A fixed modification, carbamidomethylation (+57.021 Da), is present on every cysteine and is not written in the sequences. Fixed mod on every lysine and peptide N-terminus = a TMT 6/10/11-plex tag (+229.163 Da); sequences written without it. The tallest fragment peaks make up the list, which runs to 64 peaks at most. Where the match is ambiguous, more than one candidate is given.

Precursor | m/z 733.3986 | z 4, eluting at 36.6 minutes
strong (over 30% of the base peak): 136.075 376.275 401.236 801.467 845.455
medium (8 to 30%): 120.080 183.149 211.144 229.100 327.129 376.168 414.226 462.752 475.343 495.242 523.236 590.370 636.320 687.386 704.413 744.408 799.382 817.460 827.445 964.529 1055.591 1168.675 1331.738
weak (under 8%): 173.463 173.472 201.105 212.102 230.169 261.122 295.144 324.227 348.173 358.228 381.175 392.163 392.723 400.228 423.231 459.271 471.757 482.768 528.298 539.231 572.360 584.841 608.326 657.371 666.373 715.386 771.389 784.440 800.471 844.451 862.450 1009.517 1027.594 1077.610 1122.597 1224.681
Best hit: QTLDGTPILYPMFFLYPNDVK - 0.99
PTMs: only the fixed ones | Chemical formula: C134[13C]8H214N26[15N]2O36S | Explained intensity: 87% | Bonds covered: 17 of 20 | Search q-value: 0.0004 | Source protein: Probable alpha/beta-glucosidase agdC (CTHT_0050770, G0SD45) | Measured neutral mass: 2929.565 Da
Interpreted peaks:
801.467 → y5
845.455 → b6
401.236 → y5^2
376.275 → y1
136.075 → immonium Y
475.343 → y2
1055.591 → b8
827.445 → b6-H2O
704.413 → y4
964.529 → y6
376.168 → int(PMF)
687.386 → b4
1168.675 → b9
590.370 → y3
1331.738 → b10
744.408 → b5
229.100 → int(PM)
120.080 → immonium F
523.236 → int(PMFF)
817.460 → a6
636.320 → int(PMFFL)
327.129 → int(PND)
799.382 → int(PMFFLY)
183.149 → int(PI-CO)
211.144 → int(PI)
1077.610 → y7
572.360 → b3
324.227 → int(PIL)
201.105 → int(PM-CO)
715.386 → int(PILYPM)
459.271 → b2
212.102 → int(PN)
784.440 → y5-NH3
230.169 → cleaved tag
1224.681 → y8
295.144 → int(FF)
482.768 → y6^2
358.228 → b1
392.723 → y5-NH3^2
1027.594 → a8
392.163 → int(YPM)
261.122 → int(YP)
539.231 → int(YPMF)
1122.597 → y17^2

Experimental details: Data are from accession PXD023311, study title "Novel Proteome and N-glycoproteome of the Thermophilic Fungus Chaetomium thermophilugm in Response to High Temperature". Sample species: Thermochaetoides thermophila. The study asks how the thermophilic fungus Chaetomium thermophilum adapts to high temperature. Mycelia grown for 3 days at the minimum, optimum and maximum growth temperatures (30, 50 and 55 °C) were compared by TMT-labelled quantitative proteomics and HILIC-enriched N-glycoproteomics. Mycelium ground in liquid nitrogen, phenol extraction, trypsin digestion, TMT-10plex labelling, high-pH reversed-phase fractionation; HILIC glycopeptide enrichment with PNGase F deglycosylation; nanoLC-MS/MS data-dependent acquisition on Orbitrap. Conditions of this sample: strain: CGMCC 3.17990; material: mycelium; medium: CCM medium; time: 3 days growth; temperature: 30, 50 and 55 °C mixed in one TMT set; fraction: 2. Enzymatic digestion was performed using trypsin. Instrument: Q Exactive Plus; fragmentation: HCD.